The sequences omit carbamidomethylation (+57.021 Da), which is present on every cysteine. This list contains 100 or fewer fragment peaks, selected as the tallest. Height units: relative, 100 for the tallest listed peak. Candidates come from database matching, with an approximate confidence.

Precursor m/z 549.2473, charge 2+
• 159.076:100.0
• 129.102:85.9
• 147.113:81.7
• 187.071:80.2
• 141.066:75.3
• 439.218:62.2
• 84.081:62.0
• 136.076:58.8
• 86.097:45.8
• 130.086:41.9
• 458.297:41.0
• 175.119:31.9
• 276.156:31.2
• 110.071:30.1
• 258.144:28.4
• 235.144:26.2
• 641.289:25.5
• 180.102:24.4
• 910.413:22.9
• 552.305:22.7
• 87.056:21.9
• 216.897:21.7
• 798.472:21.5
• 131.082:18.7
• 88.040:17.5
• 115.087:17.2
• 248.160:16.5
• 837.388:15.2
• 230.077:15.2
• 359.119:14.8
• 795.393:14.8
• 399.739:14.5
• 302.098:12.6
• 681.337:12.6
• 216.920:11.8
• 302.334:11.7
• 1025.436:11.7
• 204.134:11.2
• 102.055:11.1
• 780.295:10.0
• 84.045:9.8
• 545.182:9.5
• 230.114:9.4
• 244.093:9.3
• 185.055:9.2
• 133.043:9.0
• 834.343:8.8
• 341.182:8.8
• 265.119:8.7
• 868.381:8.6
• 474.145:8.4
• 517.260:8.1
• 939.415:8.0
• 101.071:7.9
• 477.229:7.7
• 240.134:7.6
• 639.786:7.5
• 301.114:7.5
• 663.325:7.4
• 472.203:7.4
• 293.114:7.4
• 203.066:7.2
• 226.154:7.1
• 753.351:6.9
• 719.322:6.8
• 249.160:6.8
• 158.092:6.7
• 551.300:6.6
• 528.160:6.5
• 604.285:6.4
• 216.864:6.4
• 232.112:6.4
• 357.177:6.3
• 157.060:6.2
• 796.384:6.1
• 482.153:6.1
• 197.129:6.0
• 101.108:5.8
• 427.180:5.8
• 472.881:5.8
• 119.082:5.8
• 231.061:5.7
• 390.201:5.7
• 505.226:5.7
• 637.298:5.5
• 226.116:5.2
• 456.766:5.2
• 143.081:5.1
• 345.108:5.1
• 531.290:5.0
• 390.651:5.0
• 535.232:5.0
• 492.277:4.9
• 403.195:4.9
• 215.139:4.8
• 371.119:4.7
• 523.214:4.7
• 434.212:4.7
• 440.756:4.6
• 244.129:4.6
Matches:
1) ADDNEIYEK via the M+1 peak - 90%
2) SAADSDTFQR - 5%
More than one sequence is compatible with the scan.
Elemental formula: C46H69N11O20 | Calculated monoisotopic mass: 1095.4720 Da | Measured neutral mass: 1096.480 Da (M+1 peak) | Residues the ladder does not order: none
Assignments for the first candidate: 84.045 -> imm E-H2O, 84.081 -> imm K-NH3, 86.097 -> imm L/I, 87.056 -> imm N, 88.040 -> imm D, 101.108 -> imm K, 102.055 -> imm E, 129.102 -> y1-H2O, 130.086 -> y1-NH3, 136.076 -> imm Y, 147.113 -> y1, 159.076 -> a2, 187.071 -> b2, 258.144 -> y2-H2O, 276.156 -> y2, 302.098 -> b3, 341.182 -> y5²⁺, 357.177 -> NEI internal, 359.119 -> DNE internal, 439.218 -> y3, 472.203 -> DNEI internal, 474.145 -> DDNE internal, 528.160 -> b5-NH3, 545.182 -> b5, 552.305 -> y4, 663.325 -> y5-H2O, 681.337 -> y5, 795.393 -> y6, 910.413 -> y7, 1025.436 -> y8
Probable co-eluting peptide: DANPKDPLTK/2 at m/z 549.79, with 248.160 -> y2, 301.114 -> b3, 458.297 -> y4, 641.289 -> b6, 798.472 -> y7

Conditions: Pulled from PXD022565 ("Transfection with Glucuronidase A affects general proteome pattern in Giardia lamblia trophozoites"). The biological source of the sample is Giardia duodenalis assemblage B. Sample details: strain: WBC6; material: trophozoites; genotype: wild type (untransfected); medium: modified TYI-S-33. The digest was prepared with trypsin. Setup: Q Exactive HF, HCD.